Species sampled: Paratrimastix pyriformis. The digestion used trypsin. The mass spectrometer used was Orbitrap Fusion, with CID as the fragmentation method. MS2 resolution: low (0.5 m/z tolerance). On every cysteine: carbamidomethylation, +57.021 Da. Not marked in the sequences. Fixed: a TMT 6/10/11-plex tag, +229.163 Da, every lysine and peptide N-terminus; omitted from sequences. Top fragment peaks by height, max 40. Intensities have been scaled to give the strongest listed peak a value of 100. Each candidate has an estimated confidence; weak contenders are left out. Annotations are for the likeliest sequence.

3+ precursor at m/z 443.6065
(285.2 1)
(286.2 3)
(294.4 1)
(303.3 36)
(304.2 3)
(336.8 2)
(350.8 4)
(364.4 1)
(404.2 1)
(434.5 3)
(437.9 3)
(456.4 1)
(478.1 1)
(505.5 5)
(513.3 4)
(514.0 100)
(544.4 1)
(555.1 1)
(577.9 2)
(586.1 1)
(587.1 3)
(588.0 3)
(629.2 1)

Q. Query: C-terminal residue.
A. The residue is arginine (R).

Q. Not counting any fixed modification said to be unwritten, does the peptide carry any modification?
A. None.

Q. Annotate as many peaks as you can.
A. 303.3 is y2 +QR, 350.8 is b2(2+) +KI, 514.0 is b5(2+) +PND, 577.9 is b6(2+) +Q

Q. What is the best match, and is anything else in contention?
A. KIPNDQR, probability 98%

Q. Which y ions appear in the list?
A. y2.

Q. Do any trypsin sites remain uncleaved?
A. n = 1; after K1.